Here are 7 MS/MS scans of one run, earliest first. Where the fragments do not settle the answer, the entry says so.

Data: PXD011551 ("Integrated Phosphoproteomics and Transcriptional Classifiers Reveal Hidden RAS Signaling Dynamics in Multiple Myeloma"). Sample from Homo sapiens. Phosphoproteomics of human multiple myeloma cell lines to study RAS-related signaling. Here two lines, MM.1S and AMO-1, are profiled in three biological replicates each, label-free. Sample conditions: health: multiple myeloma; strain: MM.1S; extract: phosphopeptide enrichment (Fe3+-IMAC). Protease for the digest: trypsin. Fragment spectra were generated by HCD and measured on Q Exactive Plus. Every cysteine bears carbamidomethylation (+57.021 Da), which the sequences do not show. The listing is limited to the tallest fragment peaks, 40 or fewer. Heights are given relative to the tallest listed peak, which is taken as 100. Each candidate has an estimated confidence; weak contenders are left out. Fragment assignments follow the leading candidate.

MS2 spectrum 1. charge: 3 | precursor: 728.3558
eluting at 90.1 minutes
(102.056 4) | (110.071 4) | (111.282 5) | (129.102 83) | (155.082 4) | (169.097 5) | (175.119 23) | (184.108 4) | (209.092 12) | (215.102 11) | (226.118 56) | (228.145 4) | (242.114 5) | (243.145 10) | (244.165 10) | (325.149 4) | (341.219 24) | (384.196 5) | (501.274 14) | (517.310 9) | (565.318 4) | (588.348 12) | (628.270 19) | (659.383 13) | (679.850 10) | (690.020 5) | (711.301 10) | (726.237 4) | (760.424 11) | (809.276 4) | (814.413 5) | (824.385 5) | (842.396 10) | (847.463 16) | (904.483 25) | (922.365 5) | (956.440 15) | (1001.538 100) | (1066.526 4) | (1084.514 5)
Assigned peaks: y1 at 175.119, y5 at 517.310, y6 at 588.348, y7 at 659.383, y8 at 760.424, y9 at 847.463, y10 at 904.483, y11 at 1001.538, y11++ at 501.274, y12++ at 565.318, b2 at 228.145, b4-H3PO4 at 384.196, b6-H3PO4 at 628.270, b7-H2O at 809.276, b8-H3PO4 at 842.396, b8-H2O at 922.365, b9-H3PO4 at 956.440, internal PG at 155.082, internal PGS at 242.114, internal NK at 243.145, immonium E at 102.056
Assignment: RASS[+79.9663]EDTLNKPGSTAASGVVR
Confidence in the match: possible, 60%
Could also be: RAS[+79.9663]SEDTLNKPGSTAASGVVR [possible, 40%]
The peaks do not settle the modification site.

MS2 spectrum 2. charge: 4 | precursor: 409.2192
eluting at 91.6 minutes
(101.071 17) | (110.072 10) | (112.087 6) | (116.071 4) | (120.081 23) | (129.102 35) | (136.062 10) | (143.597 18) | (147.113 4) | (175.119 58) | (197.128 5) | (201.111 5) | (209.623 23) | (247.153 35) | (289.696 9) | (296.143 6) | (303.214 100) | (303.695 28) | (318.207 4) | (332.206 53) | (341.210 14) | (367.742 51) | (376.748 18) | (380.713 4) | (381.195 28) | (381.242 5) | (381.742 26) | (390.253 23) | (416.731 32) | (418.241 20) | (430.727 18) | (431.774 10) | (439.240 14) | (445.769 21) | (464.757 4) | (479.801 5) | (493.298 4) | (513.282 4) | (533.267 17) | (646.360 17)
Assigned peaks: y1 at 175.119, y2 at 303.214, y3 at 418.241, y3++ at 209.623, y4 at 533.267, b4++ at 296.143, b6++ at 381.195, b7++ at 430.727, y2-NH3++ at 143.597, y3-NH3++ at 201.111, b4-H3PO4 at 493.298, b4-H3PO4++ at 247.153, b5-H3PO4++ at 303.695, b6-H3PO4++ at 332.206, b7-H3PO4++ at 381.742, b8-H3PO4++ at 445.769, immonium Q at 101.071, immonium R-NH3 at 112.087
Assignment: RRPT[+79.9663]LGVQLDDKR
Confidence in the match: confident, 99%
Could also be: -

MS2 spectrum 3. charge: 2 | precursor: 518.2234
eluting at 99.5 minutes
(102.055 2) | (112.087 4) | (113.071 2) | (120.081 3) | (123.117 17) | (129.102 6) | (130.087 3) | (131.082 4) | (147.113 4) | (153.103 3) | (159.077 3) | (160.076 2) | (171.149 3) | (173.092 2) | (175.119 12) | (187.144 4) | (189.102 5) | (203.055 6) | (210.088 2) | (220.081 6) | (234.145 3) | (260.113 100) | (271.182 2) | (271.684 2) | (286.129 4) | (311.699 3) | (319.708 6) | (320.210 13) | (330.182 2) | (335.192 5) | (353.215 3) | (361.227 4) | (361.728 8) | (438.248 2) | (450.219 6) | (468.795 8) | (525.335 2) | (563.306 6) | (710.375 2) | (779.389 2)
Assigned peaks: y1 at 147.113, y2 at 234.145, y3 at 335.192, y4 at 450.219, y5 at 563.306, y6 at 710.375, b2 at 159.077, y1-H2O at 129.102, y1-NH3 at 130.087, y7-H3PO4 at 779.389, a2 at 131.082, immonium F at 120.081
Assignment: ASS[+79.9663]FLDTSK
Confidence in the match: likely, 80%
Could also be: AS[+79.9663]SFLDTSK [unlikely, 5%]
The peaks do not settle the modification site.

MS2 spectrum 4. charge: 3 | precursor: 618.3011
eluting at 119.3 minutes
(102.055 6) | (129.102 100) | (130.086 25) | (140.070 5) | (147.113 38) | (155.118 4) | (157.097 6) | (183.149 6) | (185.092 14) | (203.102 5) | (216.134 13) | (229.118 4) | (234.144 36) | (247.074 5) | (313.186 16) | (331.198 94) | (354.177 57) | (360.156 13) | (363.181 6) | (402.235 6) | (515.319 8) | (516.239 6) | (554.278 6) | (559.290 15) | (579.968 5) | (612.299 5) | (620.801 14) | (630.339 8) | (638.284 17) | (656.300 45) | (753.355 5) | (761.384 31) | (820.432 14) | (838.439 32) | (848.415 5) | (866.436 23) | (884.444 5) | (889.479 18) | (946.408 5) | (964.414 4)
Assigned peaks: y1 at 147.113, y2 at 234.144, y3 at 331.198, y4 at 402.235, y5 at 515.319, y6 at 630.339, y7 at 761.384, y8 at 889.479, b4 at 516.239, b8 at 964.414, y1-H2O at 129.102, y1-NH3 at 130.086, y2-H2O at 216.134, y3-H2O at 313.186, y3-H2O++ at 157.097, b6-H3PO4 at 656.300, b7-H3PO4 at 753.355, b8-H3PO4 at 866.436, b8-H2O at 946.408, b11-H3PO4++ at 620.801, a1 at 102.055, a2 at 203.102, prec-H2O+++ at 612.299, internal PS at 185.092, internal DL at 229.118, internal MD at 247.074, internal MDL at 360.156
Assignment: ETERAS[+79.9663]PIKMDLAPSK
Confidence in the match: confident, 98%
Could also be: -

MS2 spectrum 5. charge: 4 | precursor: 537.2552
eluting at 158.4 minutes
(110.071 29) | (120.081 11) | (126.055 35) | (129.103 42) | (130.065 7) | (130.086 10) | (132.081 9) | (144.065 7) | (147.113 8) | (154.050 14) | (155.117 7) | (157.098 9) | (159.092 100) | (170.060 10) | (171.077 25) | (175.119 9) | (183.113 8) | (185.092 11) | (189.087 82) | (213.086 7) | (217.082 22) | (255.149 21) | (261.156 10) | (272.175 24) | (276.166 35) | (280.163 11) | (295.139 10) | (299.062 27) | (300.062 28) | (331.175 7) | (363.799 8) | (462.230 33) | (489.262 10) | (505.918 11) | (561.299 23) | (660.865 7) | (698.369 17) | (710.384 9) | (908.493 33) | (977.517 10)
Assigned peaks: y1 at 175.119, y2 at 276.166, y4 at 462.230, y5 at 561.299, y8 at 908.493, y13+++ at 505.918, b2 at 217.082, y9-H3PO4 at 977.517, y9-H3PO4++ at 489.262, a2 at 189.087, internal VG-CO at 129.103, internal VG at 157.098, internal PS at 185.092, internal DP at 213.086, immonium H at 110.071, immonium W at 159.092
Assignment: SEWLDPSQKS[+79.9663]PLHVGETR
Confidence in the match: confident, 98%
Could also be: -

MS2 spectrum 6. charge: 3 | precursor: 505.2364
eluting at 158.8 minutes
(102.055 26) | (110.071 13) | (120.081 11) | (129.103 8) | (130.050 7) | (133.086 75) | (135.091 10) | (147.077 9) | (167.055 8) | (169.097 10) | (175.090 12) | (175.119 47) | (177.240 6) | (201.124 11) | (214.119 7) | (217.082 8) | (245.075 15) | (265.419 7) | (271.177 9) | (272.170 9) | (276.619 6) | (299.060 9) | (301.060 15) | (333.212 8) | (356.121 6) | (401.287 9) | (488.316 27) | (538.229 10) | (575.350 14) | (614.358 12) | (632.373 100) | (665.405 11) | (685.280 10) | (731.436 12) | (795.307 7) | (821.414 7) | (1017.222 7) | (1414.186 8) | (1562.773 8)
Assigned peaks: y1 at 175.119, y3 at 401.287, y4 at 488.316, y5 at 575.350, y6 at 632.373, y7 at 731.436, b2 at 214.119, y2-NH3 at 271.177, y6-H2O at 614.358, b7-H3PO4 at 685.280, internal SL at 201.124, internal DT at 217.082, immonium E at 102.055
Assignment: VNS[+79.9663]GDTEVGSSLLR
Confidence in the match: likely, 75%
Could also be: VNSGDT[+79.9663]EVGSSLLR [unlikely, 25%]
The peaks do not settle the modification site.

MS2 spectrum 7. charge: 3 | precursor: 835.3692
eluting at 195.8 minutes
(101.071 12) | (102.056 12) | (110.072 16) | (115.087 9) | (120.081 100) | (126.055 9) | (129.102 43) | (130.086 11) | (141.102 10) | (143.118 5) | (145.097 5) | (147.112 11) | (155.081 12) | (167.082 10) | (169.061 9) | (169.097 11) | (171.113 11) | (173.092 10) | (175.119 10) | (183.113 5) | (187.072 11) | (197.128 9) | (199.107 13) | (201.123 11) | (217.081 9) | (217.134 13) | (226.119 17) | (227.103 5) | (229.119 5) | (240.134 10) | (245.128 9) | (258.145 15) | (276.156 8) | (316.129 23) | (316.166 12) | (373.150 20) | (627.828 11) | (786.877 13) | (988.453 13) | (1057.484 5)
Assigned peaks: y1 at 147.112, y2 at 276.156, y8 at 988.453, y18++ at 1057.484, b2 at 187.072, y1-H2O at 129.102, y1-NH3 at 130.086, y2-H2O at 258.145, y14-H3PO4++ at 786.877, b2-H2O at 169.061, b3-H2O at 316.129, b4-H2O at 373.150, a1 at 102.056, internal GL-CO at 143.118, internal GL at 171.113, internal LS-H2O at 183.113, internal LS at 201.123, internal SE at 217.081, internal PF-CO at 217.134, internal PF at 245.128, internal PFA at 316.166, immonium Q at 101.071, immonium F at 120.081
Assignment: EGFGLSENPFASLS[+79.9663]PDEQKDEK
Confidence in the match: likely, 75%
Could also be: EGFGLSENPFAS[+79.9663]LSPDEQKDEK [unlikely, 15%]
The peaks do not settle the modification site.